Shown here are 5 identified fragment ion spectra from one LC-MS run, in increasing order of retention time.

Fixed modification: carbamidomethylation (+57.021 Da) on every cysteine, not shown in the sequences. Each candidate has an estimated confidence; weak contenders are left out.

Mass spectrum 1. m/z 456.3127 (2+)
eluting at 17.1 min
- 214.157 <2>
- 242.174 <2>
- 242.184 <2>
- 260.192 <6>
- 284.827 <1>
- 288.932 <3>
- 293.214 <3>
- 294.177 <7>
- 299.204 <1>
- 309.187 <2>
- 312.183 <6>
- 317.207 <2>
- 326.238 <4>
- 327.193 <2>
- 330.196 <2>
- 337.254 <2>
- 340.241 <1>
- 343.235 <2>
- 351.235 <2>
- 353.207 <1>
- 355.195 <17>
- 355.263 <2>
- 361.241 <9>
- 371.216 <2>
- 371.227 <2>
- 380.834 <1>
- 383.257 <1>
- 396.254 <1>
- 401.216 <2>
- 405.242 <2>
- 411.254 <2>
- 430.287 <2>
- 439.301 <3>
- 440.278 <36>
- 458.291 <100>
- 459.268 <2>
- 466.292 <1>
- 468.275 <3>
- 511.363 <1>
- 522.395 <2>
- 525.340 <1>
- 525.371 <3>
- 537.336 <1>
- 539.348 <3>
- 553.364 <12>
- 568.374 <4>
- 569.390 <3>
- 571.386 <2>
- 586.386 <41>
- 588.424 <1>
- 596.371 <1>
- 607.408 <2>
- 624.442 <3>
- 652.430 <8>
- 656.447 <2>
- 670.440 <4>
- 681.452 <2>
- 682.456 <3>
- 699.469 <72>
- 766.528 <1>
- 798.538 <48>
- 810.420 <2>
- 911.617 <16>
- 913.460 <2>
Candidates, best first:
1. IVLKPTLK (prob. 0.99)
Error: -11.7 ppm | Precursor neutral mass: 910.611 Da
Peak annotations:
- 214.157 <2> = n/a
- 242.174 <2> = n/a
- 242.184 <2> = y(2)-H2O
- 260.192 <6> = y(2)
- 284.827 <1> = n/a
- 288.932 <3> = n/a
- 293.214 <3> = n/a
- 294.177 <7> = n/a
- 299.204 <1> = n/a
- 309.187 <2> = n/a
- 312.183 <6> = n/a
- 317.207 <2> = n/a
- 326.238 <4> = b(3)
- 327.193 <2> = n/a
- 330.196 <2> = n/a
- 337.254 <2> = n/a
- 340.241 <1> = n/a
- 343.235 <2> = y(3)-H2O
- 351.235 <2> = n/a
- 353.207 <1> = n/a
- 355.195 <17> = n/a
- 355.263 <2> = n/a
- 361.241 <9> = y(3)
- 371.216 <2> = n/a
- 371.227 <2> = n/a
- 380.834 <1> = n/a
- 383.257 <1> = b(7)^2+
- 396.254 <1> = n/a
- 401.216 <2> = n/a
- 405.242 <2> = n/a
- 411.254 <2> = n/a
- 430.287 <2> = n/a
- 439.301 <3> = n/a
- 440.278 <36> = y(4)-H2O
- 458.291 <100> = y(4)
- 459.268 <2> = n/a
- 466.292 <1> = n/a
- 468.275 <3> = n/a
- 511.363 <1> = n/a
- 522.395 <2> = n/a
- 525.340 <1> = n/a
- 525.371 <3> = n/a
- 537.336 <1> = n/a
- 539.348 <3> = n/a
- 553.364 <12> = n/a
- 568.374 <4> = y(5)-H2O
- 569.390 <3> = n/a
- 571.386 <2> = n/a
- 586.386 <41> = y(5)
- 588.424 <1> = n/a
- 596.371 <1> = n/a
- 607.408 <2> = n/a
- 624.442 <3> = n/a
- 652.430 <8> = b(6)
- 656.447 <2> = n/a
- 670.440 <4> = n/a
- 681.452 <2> = y(6)-H2O
- 682.456 <3> = n/a
- 699.469 <72> = y(6)
- 766.528 <1> = n/a
- 798.538 <48> = y(7)
- 810.420 <2> = n/a
- 911.617 <16> = parent
- 913.460 <2> = n/a

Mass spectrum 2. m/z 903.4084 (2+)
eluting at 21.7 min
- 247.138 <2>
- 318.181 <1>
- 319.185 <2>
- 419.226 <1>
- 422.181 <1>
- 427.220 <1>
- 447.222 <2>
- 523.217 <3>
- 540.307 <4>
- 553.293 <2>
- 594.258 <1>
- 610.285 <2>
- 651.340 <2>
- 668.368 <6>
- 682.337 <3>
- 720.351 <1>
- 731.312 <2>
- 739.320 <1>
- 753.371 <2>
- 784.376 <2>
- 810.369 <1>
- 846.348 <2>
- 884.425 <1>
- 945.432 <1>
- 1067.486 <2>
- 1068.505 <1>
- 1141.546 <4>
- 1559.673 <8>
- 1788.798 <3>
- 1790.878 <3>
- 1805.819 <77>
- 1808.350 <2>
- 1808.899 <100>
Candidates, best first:
1. FVAEYEANEAEYDKK (prob. 0.90)
Error: -7.4 ppm | Precursor neutral mass: 1804.802 Da
Peak annotations:
- 247.138 <2> = b(2)
- 318.181 <1> = b(3)
- 319.185 <2> = n/a
- 419.226 <1> = a(4)
- 422.181 <1> = n/a
- 427.220 <1> = n/a
- 447.222 <2> = b(4)
- 523.217 <3> = n/a
- 540.307 <4> = n/a
- 553.293 <2> = y(4)
- 594.258 <1> = n/a
- 610.285 <2> = b(5)
- 651.340 <2> = n/a
- 668.368 <6> = n/a
- 682.337 <3> = y(5)
- 720.351 <1> = n/a
- 731.312 <2> = n/a
- 739.320 <1> = b(6)
- 753.371 <2> = y(6)
- 784.376 <2> = n/a
- 810.369 <1> = b(7)
- 846.348 <2> = n/a
- 884.425 <1> = n/a
- 945.432 <1> = n/a
- 1067.486 <2> = y(9)
- 1068.505 <1> = n/a
- 1141.546 <4> = n/a
- 1559.673 <8> = y(13)
- 1788.798 <3> = n/a
- 1790.878 <3> = n/a
- 1805.819 <77> = parent
- 1808.350 <2> = n/a
- 1808.899 <100> = n/a

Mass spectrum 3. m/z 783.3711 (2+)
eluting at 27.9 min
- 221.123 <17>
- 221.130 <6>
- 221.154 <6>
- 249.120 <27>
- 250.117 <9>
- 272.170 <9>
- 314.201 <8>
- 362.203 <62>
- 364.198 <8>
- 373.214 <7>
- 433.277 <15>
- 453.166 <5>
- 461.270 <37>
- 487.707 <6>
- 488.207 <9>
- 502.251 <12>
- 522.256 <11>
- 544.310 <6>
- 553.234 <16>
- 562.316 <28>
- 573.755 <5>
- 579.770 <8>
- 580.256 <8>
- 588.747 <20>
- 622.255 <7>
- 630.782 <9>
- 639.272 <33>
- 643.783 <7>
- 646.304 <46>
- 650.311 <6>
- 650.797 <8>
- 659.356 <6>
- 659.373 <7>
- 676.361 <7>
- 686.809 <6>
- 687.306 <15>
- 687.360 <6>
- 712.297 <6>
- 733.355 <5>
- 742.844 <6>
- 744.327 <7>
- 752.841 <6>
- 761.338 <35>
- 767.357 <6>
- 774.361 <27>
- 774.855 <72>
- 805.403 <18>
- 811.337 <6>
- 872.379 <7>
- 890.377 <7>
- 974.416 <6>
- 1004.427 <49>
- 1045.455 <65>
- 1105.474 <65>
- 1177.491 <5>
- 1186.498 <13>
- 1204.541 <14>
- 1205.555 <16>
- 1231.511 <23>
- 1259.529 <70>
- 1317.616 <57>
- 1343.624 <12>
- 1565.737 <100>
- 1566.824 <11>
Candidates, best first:
1. TFIVTNEDGSETPR (prob. 0.99)
Error: -5.9 ppm | Precursor neutral mass: 1564.728 Da
Peak annotations:
- 221.123 <17> = n/a
- 221.130 <6> = a(2)
- 221.154 <6> = n/a
- 249.120 <27> = b(2)
- 250.117 <9> = n/a
- 272.170 <9> = y(2)
- 314.201 <8> = n/a
- 362.203 <62> = b(3)
- 364.198 <8> = n/a
- 373.214 <7> = y(3)
- 433.277 <15> = a(4)
- 453.166 <5> = n/a
- 461.270 <37> = b(4)
- 487.707 <6> = n/a
- 488.207 <9> = n/a
- 502.251 <12> = y(4)
- 522.256 <11> = n/a
- 544.310 <6> = b(5)-H2O
- 553.234 <16> = y(10)^2+
- 562.316 <28> = b(5)
- 573.755 <5> = n/a
- 579.770 <8> = n/a
- 580.256 <8> = n/a
- 588.747 <20> = n/a
- 622.255 <7> = n/a
- 630.782 <9> = n/a
- 639.272 <33> = n/a
- 643.783 <7> = n/a
- 646.304 <46> = y(6)
- 650.311 <6> = y(12)-H2O^2+
- 650.797 <8> = y(12)-NH3^2+
- 659.356 <6> = n/a
- 659.373 <7> = n/a
- 676.361 <7> = b(6)
- 686.809 <6> = n/a
- 687.306 <15> = n/a
- 687.360 <6> = n/a
- 712.297 <6> = n/a
- 733.355 <5> = n/a
- 742.844 <6> = n/a
- 744.327 <7> = y(7)-NH3
- 752.841 <6> = n/a
- 761.338 <35> = y(7)
- 767.357 <6> = n/a
- 774.361 <27> = parent-H2O^2+
- 774.855 <72> = parent-NH3^2+
- 805.403 <18> = b(7)
- 811.337 <6> = n/a
- 872.379 <7> = y(8)-H2O
- 890.377 <7> = y(8)
- 974.416 <6> = n/a
- 1004.427 <49> = y(9)
- 1045.455 <65> = n/a
- 1105.474 <65> = y(10)
- 1177.491 <5> = n/a
- 1186.498 <13> = n/a
- 1204.541 <14> = y(11)
- 1205.555 <16> = y(11) M+1
- 1231.511 <23> = n/a
- 1259.529 <70> = n/a
- 1317.616 <57> = y(12)
- 1343.624 <12> = n/a
- 1565.737 <100> = parent
- 1566.824 <11> = n/a

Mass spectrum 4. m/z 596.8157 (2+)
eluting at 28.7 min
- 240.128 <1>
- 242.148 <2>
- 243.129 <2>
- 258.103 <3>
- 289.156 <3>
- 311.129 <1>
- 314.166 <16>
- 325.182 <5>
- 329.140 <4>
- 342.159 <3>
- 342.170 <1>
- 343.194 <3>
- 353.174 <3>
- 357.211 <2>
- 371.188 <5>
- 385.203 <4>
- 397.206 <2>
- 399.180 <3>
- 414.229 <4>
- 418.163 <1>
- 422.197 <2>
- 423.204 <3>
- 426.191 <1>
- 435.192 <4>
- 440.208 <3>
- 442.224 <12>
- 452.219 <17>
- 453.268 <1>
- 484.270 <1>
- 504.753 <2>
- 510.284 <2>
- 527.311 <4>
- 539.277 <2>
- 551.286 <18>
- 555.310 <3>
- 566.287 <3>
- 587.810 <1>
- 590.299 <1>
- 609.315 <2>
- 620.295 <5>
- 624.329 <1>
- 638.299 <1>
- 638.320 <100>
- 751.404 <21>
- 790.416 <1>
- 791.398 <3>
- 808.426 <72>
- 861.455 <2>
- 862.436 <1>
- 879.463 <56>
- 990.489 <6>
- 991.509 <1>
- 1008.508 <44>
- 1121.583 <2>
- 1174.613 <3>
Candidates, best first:
1. AIEAGISVYNR (prob. 0.99)
Error: -6.7 ppm | Precursor neutral mass: 1191.617 Da
Peak annotations:
- 240.128 <1> = n/a
- 242.148 <2> = internal-AGI
- 243.129 <2> = internal-IE
- 258.103 <3> = n/a
- 289.156 <3> = y(2)
- 311.129 <1> = n/a
- 314.166 <16> = b(3)
- 325.182 <5> = n/a
- 329.140 <4> = n/a
- 342.159 <3> = n/a
- 342.170 <1> = n/a
- 343.194 <3> = n/a
- 353.174 <3> = n/a
- 357.211 <2> = a(4)
- 371.188 <5> = internal-IEAG
- 385.203 <4> = b(4)
- 397.206 <2> = n/a
- 399.180 <3> = n/a
- 414.229 <4> = a(5)
- 418.163 <1> = n/a
- 422.197 <2> = n/a
- 423.204 <3> = n/a
- 426.191 <1> = n/a
- 435.192 <4> = y(3)-NH3
- 440.208 <3> = n/a
- 442.224 <12> = b(5)
- 452.219 <17> = y(3)
- 453.268 <1> = n/a
- 484.270 <1> = n/a
- 504.753 <2> = y(9)^2+
- 510.284 <2> = n/a
- 527.311 <4> = a(6)
- 539.277 <2> = n/a
- 551.286 <18> = y(4)
- 555.310 <3> = b(6)
- 566.287 <3> = n/a
- 587.810 <1> = parent-H2O^2+
- 590.299 <1> = n/a
- 609.315 <2> = n/a
- 620.295 <5> = n/a
- 624.329 <1> = b(7)-H2O
- 638.299 <1> = n/a
- 638.320 <100> = y(5)
- 751.404 <21> = y(6)
- 790.416 <1> = y(7)-H2O
- 791.398 <3> = y(7)-NH3
- 808.426 <72> = y(7)
- 861.455 <2> = y(8)-H2O
- 862.436 <1> = y(8)-NH3
- 879.463 <56> = y(8)
- 990.489 <6> = y(9)-H2O
- 991.509 <1> = n/a
- 1008.508 <44> = y(9)
- 1121.583 <2> = y(10)
- 1174.613 <3> = n/a

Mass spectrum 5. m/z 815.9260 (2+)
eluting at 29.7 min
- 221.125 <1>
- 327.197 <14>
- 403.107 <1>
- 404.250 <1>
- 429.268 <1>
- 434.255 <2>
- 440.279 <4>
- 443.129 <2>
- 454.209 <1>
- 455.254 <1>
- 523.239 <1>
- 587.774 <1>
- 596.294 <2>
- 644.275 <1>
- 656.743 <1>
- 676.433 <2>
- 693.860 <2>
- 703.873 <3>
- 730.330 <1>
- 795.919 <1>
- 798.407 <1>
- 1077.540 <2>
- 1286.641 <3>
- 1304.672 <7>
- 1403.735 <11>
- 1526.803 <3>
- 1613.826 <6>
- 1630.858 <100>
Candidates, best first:
1. NIVLNGDDDKLSTVK (prob. 0.90)
Error: -12.2 ppm | Precursor neutral mass: 1629.837 Da
Peak annotations:
- 221.125 <1> = n/a
- 327.197 <14> = b(3)
- 403.107 <1> = internal-GDDD
- 404.250 <1> = n/a
- 429.268 <1> = n/a
- 434.255 <2> = y(4)
- 440.279 <4> = b(4)
- 443.129 <2> = n/a
- 454.209 <1> = n/a
- 455.254 <1> = n/a
- 523.239 <1> = n/a
- 587.774 <1> = y(11)-NH3^2+
- 596.294 <2> = y(11)^2+
- 644.275 <1> = n/a
- 656.743 <1> = n/a
- 676.433 <2> = n/a
- 693.860 <2> = y(13)-NH3^2+
- 703.873 <3> = n/a
- 730.330 <1> = n/a
- 795.919 <1> = n/a
- 798.407 <1> = n/a
- 1077.540 <2> = y(10)
- 1286.641 <3> = y(12)-H2O
- 1304.672 <7> = y(12)
- 1403.735 <11> = y(13)
- 1526.803 <3> = n/a
- 1613.826 <6> = n/a
- 1630.858 <100> = parent

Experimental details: The proteins underwent trypsin digestion.